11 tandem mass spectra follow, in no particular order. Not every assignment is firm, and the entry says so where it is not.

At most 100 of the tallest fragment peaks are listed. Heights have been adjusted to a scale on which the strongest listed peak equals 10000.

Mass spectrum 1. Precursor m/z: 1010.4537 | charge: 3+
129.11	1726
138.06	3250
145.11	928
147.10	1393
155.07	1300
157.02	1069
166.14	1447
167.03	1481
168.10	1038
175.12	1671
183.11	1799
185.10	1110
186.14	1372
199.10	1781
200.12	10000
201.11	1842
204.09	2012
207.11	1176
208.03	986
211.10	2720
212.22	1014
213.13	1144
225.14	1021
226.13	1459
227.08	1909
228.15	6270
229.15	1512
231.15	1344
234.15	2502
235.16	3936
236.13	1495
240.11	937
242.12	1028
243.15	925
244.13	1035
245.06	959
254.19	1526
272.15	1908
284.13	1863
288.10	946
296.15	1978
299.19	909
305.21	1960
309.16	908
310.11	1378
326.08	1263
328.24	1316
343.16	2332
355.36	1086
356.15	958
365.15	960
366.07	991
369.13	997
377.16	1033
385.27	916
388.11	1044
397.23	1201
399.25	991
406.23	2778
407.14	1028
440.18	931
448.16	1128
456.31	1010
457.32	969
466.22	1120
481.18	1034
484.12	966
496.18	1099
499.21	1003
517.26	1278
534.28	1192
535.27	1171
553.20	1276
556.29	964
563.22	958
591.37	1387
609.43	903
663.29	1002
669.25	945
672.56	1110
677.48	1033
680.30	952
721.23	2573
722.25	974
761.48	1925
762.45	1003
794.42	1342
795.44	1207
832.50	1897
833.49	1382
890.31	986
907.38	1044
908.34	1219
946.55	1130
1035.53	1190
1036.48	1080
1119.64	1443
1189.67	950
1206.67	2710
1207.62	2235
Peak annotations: 129.11: y1-H2O | 147.10: y1 | 200.12: a2 | 211.10: b2-NH3 | 228.15: b2 | 234.15: y2 | 305.21: y3 | 343.16: b3 | 406.23: y4 | 407.14: y4+i | 499.21: b5-H2O | 517.26: b5 | 534.28: y5 | 761.48: y7 | 762.45: y7+i | 832.50: y8 | 1119.64: y11 | 1189.67: y12-NH3 | 1206.67: y12 | 1207.62: y12+i
Interpretation: NLDSSPETSSSMSS[+79.9663]VPHSSSIANLQTASK
Chance of being right: 0.30
Alternative assignments: NLDSSPETSSSMS[+79.9663]SVPHSSSIANLQTASK, 0.15; NLDSS[+79.9663]PETSSSMSSVPHSSSIANLQTASK, 0.10; NLDSSPETSSS[+79.9663]MSSVPHSSSIANLQTASK, 0.10
The peaks do not settle the modification site.
Precursor neutral mass: 3028.339 Da

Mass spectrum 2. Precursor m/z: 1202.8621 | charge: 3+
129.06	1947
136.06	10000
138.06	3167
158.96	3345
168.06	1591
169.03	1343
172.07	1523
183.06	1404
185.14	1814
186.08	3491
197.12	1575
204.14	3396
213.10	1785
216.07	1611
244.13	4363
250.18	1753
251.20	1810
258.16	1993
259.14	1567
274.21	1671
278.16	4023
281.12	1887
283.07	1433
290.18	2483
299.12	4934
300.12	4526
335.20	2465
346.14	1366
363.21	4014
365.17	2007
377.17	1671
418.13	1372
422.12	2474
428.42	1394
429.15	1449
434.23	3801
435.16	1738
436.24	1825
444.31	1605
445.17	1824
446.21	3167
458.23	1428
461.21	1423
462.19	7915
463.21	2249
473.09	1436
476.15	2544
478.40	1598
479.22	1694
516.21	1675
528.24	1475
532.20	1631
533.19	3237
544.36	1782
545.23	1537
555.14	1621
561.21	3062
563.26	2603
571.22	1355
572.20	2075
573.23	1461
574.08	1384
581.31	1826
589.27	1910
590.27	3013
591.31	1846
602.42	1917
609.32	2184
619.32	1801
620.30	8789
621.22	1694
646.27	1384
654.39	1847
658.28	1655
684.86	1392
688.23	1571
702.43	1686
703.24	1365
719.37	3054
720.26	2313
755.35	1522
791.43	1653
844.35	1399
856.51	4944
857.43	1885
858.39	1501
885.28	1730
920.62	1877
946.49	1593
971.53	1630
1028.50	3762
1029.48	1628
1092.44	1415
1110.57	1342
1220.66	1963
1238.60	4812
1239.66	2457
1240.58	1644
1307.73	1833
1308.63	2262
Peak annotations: 129.06: y1-H2O | 136.06: imm. Y | 158.96: imm. W | 258.16: y2-H2O | 346.14: y3-NH3 | 363.21: y3 | 422.12: b4 | 458.23: y4-H2O | 476.15: y4 | 479.22: b5 | 563.26: y5 | 620.30: y6 | 621.22: y6+i | 719.37: y7 | 856.51: y8 | 857.43: y8+i | 971.53: y9 | 1028.50: y10 | 1029.48: y10+i | 1092.44: b10-H2O or b20-H2O^2 | 1110.57: b10 | 1238.60: y12 | 1239.66: y12+i | 1307.73: y13-H3PO4
Interpretation: GSYNGQIGWFPSNYVTEEGDS[+79.9663]PLGDHVGSLSEK
Chance of being right: 0.90
Theoretical neutral mass: 3605.5624 Da
Taxon: Mus musculus
Precursor neutral mass: 3605.564 Da
Order taken from the database: G1-N4, Q6-F10, P11-S21, P22-L23, S31-K33

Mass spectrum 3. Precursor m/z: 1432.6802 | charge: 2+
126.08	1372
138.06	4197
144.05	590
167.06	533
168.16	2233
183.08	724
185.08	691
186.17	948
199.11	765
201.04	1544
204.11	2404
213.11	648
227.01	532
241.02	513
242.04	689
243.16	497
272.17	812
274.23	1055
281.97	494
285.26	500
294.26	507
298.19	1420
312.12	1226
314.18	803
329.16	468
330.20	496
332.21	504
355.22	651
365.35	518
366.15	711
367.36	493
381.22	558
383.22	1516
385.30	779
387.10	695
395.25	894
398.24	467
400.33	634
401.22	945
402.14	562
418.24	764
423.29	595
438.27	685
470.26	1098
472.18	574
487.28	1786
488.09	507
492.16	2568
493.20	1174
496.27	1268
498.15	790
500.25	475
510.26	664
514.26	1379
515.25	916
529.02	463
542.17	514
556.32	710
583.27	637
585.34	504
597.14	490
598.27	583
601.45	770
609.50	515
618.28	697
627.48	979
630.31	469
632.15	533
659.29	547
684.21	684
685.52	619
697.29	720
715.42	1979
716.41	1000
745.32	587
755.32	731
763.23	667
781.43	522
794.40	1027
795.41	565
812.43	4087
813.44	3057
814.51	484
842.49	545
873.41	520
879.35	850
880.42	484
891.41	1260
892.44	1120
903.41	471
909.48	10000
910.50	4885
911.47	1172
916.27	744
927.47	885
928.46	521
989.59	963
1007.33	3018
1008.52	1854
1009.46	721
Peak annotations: 183.08: b2-H2O | 201.04: b2 | 312.12: b3-H2O | 330.20: b3 | 383.22: b4-H2O | 401.22: b4 | 418.24: y4 | 487.28: y5-H3PO4 | 488.09: y5-H3PO4+i | 496.27: b5-H2O | 514.26: b5 | 585.34: y5 | 618.28: y6-H3PO4 | 627.48: b6 | 715.42: y7-H3PO4 | 755.32: b7 | 812.43: y8-H3PO4 | 842.49: b8 | 909.48: y9-H3PO4 | 1007.33: y9
Interpretation: EAEALLQSMGLTTDSPIVPPPMS[+79.9663]PSSK selected as M+1
Chance of being right: 0.95
Theoretical neutral mass: 2862.3432 Da
Taxon: Mus musculus
Precursor neutral mass: 2863.346 Da (M+1 peak)
Order taken from the database: E1-A2, M9-V18, P19-M22, P24-K27

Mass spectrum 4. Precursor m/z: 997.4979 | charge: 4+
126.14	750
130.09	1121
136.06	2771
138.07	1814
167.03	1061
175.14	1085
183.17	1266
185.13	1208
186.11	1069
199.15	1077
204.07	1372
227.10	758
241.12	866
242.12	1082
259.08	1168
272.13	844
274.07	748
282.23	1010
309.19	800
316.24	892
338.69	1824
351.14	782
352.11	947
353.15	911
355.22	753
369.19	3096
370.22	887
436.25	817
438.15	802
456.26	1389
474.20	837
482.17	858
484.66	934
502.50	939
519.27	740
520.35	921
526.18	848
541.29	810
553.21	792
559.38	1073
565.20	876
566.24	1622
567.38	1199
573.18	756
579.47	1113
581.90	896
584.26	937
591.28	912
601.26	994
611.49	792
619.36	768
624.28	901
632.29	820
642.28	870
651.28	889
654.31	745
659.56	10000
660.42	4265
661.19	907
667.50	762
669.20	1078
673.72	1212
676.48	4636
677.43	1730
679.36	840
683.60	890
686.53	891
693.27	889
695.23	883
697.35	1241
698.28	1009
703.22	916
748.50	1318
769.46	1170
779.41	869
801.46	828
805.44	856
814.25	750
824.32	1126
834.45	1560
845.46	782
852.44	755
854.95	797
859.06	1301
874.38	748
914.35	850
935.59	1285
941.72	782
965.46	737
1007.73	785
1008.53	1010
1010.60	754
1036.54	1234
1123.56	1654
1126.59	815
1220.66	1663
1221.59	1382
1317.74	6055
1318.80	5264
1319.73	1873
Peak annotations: no ion series assigned
Interpretation: no reliable match
Precursor neutral mass: 3985.962 Da

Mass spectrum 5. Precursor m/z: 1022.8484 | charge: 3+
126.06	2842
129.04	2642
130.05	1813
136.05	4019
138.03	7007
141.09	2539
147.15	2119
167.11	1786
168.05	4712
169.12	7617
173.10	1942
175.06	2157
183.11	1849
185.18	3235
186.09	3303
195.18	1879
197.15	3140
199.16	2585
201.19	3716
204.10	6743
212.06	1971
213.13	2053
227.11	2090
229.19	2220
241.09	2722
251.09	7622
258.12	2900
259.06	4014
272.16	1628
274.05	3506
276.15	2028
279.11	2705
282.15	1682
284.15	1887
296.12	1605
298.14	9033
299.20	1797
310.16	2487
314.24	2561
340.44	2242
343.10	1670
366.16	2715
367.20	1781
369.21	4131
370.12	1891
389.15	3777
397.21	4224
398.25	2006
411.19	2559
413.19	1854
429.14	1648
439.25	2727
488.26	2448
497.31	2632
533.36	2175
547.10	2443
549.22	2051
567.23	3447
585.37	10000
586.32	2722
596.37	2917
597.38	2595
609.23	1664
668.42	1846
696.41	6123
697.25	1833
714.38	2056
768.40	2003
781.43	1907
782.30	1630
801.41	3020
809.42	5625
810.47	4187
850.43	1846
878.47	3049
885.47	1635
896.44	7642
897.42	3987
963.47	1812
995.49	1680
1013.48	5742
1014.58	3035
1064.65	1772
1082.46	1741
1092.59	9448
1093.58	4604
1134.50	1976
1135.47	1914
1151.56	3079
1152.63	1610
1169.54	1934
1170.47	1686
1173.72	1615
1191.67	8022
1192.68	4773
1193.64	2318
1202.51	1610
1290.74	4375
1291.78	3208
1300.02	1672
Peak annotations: 141.09: b2-H2O | 147.15: y1 | 195.18: y3^2 | 212.06: b3-H2O | 258.12: y2-H2O | 276.15: y2 | 389.15: y3 | 488.26: y4 | 497.31: b10^2 | 585.37: y5 | 586.32: y5+i | 596.37: b12^2 | 696.41: b7 | 697.25: b7+i | 714.38: y6 | 781.43: a8 | 801.41: y7 | 809.42: b8 | 878.47: b9-H2O | 896.44: b9 | 897.42: b9+i | 995.49: y9-H2O | 1013.48: y9 | 1014.58: y9+i | 1082.46: y10-H3PO4 | 1092.59: b11 | 1093.58: b11+i | 1169.54: y11-H3PO4 | 1170.47: y11-H3PO4+i | 1191.67: b12 | 1192.68: b12+i | 1290.74: b13 | 1291.78: b13+i
Interpretation: ASALSEHISPVVVIPAEVSS[+79.9663]PDSEPVLEK
Chance of being right: 0.85
Alternative assignments: ASALSEHISPVVVIPAEVS[+79.9663]SPDSEPVLEK, 0.10
The peaks do not settle the modification site.
Theoretical neutral mass: 3065.5210 Da
Taxon: Mus musculus
Precursor neutral mass: 3065.523 Da
Order taken from the database: A1-H7, I14-S20, P21-D22

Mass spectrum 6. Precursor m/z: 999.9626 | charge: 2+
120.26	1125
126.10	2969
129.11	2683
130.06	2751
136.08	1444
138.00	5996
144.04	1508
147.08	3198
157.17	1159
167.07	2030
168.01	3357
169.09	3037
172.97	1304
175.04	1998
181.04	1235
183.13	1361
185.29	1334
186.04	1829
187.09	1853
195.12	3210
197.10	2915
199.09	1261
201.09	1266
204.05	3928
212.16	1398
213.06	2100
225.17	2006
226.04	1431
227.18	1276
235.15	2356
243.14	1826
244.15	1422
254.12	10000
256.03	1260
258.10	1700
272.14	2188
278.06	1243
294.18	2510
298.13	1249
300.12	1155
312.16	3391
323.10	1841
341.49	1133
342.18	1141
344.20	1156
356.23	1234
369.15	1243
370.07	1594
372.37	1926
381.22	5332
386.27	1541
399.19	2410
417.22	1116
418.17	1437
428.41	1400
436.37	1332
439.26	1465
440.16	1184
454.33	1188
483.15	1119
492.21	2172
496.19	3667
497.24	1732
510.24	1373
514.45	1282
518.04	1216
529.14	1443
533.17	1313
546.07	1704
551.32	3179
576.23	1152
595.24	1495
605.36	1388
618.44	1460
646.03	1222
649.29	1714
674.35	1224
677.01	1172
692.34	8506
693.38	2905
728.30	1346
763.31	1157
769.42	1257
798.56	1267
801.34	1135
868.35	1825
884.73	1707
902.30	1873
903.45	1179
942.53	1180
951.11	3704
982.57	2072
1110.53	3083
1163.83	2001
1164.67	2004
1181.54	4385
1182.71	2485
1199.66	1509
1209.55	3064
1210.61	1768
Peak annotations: 129.11: a1 or y1-H2O | 130.06: y1-NH3 | 147.08: y1 | 254.12: b2 | 294.18: y2 | 323.10: b3-H3PO4 | 381.22: y3 | 496.19: y4 | 551.32: b5-H3PO4 | 595.24: y5 | 649.29: b5 | 674.35: y6-H2O | 692.34: y6 | 693.38: y6+i | 868.35: b8-H3PO4 | 951.11: prec-H3PO4^2 | 1110.53: b10-H3PO4 | 1209.55: b11-H3PO4 | 1210.61: b11-H3PO4+i
Interpretation: RPS[+79.9663]LDSTENQVPVDSFK
Chance of being right: 0.70
Alternative assignments: RPSLDS[+79.9663]TENQVPVDSFK, 0.15; RPSLDST[+79.9663]ENQVPVDSFK, 0.10
The peaks do not settle the modification site.
Taxon: Mus musculus
Precursor neutral mass: 1997.911 Da

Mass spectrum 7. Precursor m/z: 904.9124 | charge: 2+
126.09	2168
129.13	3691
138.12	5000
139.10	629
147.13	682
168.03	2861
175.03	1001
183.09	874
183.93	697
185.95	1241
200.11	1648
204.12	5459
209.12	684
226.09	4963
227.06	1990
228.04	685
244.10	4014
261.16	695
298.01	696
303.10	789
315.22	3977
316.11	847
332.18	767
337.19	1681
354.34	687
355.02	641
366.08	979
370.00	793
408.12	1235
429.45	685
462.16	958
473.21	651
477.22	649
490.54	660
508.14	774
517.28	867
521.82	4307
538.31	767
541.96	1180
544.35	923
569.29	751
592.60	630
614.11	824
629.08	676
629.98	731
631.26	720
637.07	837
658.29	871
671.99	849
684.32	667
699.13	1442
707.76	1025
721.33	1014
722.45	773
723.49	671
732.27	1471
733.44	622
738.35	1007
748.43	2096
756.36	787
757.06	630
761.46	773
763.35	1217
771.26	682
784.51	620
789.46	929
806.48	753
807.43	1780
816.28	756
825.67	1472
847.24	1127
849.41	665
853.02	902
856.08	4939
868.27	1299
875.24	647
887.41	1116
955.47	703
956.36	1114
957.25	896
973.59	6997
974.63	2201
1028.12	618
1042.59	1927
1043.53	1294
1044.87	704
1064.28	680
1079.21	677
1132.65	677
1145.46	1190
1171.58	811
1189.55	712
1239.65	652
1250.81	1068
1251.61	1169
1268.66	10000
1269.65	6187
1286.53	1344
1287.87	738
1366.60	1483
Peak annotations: 175.03: y1 | 183.09: b2-NH3 | 200.11: b2 | 298.01: b3-NH3 | 303.10: y2 | 315.22: b3 | 521.82: y10-H3PO4^2 | 544.35: y4 | 699.13: y13-H3PO4^2 | 738.35: b7-H3PO4 | 789.46: y7 | 856.08: prec-H3PO4^2 | 955.47: y9-H2O | 973.59: y9 | 974.63: y9+i | 1042.59: y10-H3PO4 | 1043.53: y10-H3PO4+i | 1171.58: y11-H3PO4 | 1251.61: y11-H2O | 1268.66: y12-H3PO4 | 1366.60: y12
Interpretation: AQDKPES[+79.9663]PSGSTQIQR
Chance of being right: 0.90
Alternative assignments: AQDKPESPS[+79.9663]GSTQIQR, 0.05
The peaks do not settle the modification site.
Theoretical neutral mass: 1807.8102 Da
Taxon: Mus musculus
Precursor neutral mass: 1807.810 Da
Order taken from the database: A1-Q2, P5-S7, P8-S9, G10-T12, Q13-I14

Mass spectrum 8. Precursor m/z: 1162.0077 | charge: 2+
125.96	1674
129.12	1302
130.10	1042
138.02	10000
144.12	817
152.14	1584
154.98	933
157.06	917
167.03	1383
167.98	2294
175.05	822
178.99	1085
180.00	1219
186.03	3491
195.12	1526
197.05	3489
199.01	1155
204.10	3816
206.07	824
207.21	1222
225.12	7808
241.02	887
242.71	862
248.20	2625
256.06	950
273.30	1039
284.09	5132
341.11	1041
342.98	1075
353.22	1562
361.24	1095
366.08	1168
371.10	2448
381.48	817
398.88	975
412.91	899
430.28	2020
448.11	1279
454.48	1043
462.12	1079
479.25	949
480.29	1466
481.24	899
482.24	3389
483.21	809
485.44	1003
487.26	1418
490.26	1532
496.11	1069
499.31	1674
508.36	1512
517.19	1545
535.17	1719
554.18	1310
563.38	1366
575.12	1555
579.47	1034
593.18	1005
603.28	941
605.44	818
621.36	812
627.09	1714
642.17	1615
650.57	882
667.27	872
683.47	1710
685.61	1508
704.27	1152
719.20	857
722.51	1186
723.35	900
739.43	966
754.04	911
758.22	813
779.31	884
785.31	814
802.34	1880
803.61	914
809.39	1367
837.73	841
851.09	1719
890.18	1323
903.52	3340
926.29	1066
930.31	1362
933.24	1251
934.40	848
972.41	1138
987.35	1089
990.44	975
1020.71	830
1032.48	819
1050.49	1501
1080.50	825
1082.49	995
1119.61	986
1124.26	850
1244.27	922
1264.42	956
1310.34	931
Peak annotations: 129.12: y1-H2O | 197.05: a2 | 207.21: b2-H2O | 225.12: b2 | 248.20: y2 | 361.24: y3 or b4-H2O | 448.11: y4 | 480.29: a5 | 490.26: b5-H2O | 508.36: b5 | 535.17: y5 | 603.28: b6-H2O | 621.36: b6 | 704.27: b7-H2O | 722.51: b7 | 779.31: b8 | 972.41: b11-H2O | 990.44: b11
Interpretation: HSPGEITGPGGHFMTS[+79.9663]DSSLTK
Chance of being right: 0.65
Alternative assignments: HSPGEITGPGGHFMT[+79.9663]SDSSLTK, 0.25
The peaks do not settle the modification site.
Taxon: Mus musculus
Precursor neutral mass: 2322.001 Da

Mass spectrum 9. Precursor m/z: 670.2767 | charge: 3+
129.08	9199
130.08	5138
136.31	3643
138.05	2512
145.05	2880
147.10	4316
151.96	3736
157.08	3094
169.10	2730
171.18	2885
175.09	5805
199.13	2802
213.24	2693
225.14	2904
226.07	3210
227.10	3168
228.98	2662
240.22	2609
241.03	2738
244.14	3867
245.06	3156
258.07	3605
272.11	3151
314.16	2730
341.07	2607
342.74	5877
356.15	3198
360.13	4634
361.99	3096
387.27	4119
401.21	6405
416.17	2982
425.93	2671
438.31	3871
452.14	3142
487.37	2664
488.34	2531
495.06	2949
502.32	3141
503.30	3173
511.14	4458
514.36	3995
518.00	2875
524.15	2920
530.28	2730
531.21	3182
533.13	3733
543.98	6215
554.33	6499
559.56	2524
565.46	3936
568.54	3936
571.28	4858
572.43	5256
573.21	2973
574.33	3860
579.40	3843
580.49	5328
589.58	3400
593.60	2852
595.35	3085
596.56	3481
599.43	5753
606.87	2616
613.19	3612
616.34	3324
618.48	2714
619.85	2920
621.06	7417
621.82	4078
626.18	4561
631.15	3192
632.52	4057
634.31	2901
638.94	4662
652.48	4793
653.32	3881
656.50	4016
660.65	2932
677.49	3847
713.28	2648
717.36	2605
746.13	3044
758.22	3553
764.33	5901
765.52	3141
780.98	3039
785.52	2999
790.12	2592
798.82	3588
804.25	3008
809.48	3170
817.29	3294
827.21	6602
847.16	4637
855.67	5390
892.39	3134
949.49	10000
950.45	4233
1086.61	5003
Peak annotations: 157.08: y1-H2O | 175.09: y1 | 241.03: b4-H2O | 401.21: y3 | 514.36: y4 | 543.98: y10^2 | 574.33: b14-H3PO4^2 | 677.49: y5 | 713.28: y13^2 | 764.33: y6 | 765.52: y6+i | 892.39: y8 | 949.49: y9 | 950.45: y9+i | 1086.61: y10
Interpretation: GGSGGST[+79.9663]DSHHGGASYIPER
Chance of being right: 0.45
Alternative assignments: GGSGGS[+79.9663]TDSHHGGASYIPER, 0.25; GGS[+79.9663]GGSTDSHHGGASYIPER, 0.20; GGSGGSTDS[+79.9663]HHGGASYIPER, 0.05
The peaks do not settle the modification site.
Taxon: Mus musculus
Precursor neutral mass: 2007.808 Da

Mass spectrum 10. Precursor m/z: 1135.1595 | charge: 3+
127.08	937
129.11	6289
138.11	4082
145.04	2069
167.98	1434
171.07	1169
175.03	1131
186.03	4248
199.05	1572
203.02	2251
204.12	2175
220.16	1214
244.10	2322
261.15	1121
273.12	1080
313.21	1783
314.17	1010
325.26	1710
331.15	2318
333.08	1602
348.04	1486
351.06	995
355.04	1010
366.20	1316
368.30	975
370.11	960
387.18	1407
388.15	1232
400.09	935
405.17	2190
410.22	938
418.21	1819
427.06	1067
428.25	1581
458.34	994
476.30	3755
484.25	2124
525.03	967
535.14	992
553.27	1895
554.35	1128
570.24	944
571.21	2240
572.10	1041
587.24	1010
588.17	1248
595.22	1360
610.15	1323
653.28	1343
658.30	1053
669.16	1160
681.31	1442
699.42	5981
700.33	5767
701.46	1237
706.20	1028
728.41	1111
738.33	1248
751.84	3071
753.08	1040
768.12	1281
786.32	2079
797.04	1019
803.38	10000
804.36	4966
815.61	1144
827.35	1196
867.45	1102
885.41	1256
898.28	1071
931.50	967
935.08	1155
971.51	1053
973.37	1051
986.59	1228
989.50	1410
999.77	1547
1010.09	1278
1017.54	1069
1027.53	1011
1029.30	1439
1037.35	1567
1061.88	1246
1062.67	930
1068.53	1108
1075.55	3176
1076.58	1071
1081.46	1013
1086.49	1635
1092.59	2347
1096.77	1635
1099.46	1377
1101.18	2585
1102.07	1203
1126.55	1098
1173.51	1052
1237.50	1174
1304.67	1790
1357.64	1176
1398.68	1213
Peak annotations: no ion series assigned
Interpretation: unidentified
Precursor neutral mass: 3402.457 Da

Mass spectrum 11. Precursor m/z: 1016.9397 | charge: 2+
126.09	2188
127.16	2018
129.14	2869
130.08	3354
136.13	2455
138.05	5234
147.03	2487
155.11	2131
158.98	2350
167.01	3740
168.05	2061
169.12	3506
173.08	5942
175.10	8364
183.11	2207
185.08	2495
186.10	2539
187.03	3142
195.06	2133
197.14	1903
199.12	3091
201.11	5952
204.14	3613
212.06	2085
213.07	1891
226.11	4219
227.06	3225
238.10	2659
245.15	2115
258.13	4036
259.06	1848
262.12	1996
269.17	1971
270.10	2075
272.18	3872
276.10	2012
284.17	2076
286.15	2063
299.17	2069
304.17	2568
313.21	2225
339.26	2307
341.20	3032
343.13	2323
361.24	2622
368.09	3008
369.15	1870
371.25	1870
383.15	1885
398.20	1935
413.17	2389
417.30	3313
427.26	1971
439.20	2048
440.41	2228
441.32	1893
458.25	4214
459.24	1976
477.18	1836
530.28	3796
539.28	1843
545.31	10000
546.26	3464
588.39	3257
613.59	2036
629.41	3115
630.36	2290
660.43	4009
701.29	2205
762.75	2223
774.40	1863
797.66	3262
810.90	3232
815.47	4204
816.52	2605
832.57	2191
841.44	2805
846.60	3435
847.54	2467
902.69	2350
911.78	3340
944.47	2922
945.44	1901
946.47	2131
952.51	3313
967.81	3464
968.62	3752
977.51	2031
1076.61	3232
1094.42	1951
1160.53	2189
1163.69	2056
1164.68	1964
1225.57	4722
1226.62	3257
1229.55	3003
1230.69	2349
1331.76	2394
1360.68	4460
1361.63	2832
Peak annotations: 175.10: y1 | 245.15: y2-NH3 | 258.13: b3-H2O | 262.12: y2 | 276.10: b3 | 343.13: y3-H2O | 361.24: y3 | 371.25: b4-H2O | 458.25: y4 | 545.31: y5 | 546.26: y5+i | 660.43: y6 | 944.47: y9 | 945.44: y9+i | 967.81: prec-H3PO4^2 | 1160.53: y11 | 1229.55: y12-H3PO4 | 1230.69: y12-H3PO4+i | 1360.68: y13-H3PO4 | 1361.63: y13-H3PO4+i
Interpretation: GSMISVMS[+79.9663]SEGNIDSPVSR
Chance of being right: 0.70
Alternative assignments: GSMIS[+79.9663]VMSSEGNIDSPVSR, 0.15; GSMISVMSS[+79.9663]EGNIDSPVSR, 0.05
The peaks do not settle the modification site.
Taxon: Mus musculus
Precursor neutral mass: 2031.865 Da

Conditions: The sample originates from Mus musculus. The peptides were measured on Orbitrap Fusion Lumos. Fragment masses are of low resolution, good to about 0.5 m/z.